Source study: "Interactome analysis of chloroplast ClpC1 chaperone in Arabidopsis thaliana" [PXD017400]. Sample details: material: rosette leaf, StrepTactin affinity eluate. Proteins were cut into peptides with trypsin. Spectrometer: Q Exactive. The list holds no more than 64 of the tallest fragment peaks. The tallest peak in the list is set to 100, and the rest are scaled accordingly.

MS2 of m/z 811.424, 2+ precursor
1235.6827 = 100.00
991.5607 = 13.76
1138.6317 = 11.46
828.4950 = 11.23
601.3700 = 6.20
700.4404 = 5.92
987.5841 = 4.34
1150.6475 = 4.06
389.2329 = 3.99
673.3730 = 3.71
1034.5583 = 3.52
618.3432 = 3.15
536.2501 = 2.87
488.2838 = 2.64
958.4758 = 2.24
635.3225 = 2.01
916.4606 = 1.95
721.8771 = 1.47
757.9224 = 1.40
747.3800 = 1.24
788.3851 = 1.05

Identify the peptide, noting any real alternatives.
1. GSNQPFYQVLVDVR - 0.99

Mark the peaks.
488.28 y_4
536.25 int QPFY
601.37 y_5
618.34 y_10^2+
635.32 int PFYQV
673.37 y_11-18^2+
700.44 y_6
828.50 y_7
991.56 y_8
1138.63 y_9
1235.68 y_10

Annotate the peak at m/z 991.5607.
At m/z 991.5607: y_8, corresponding to the last 8 residues (YQVLVDVR), charge 1+.

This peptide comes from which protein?
Clp protease adapter protein ClpF, chloroplastic (CLPF, Q67Y99), residues 248 to 261 (other genes whose proteins hold it: 5).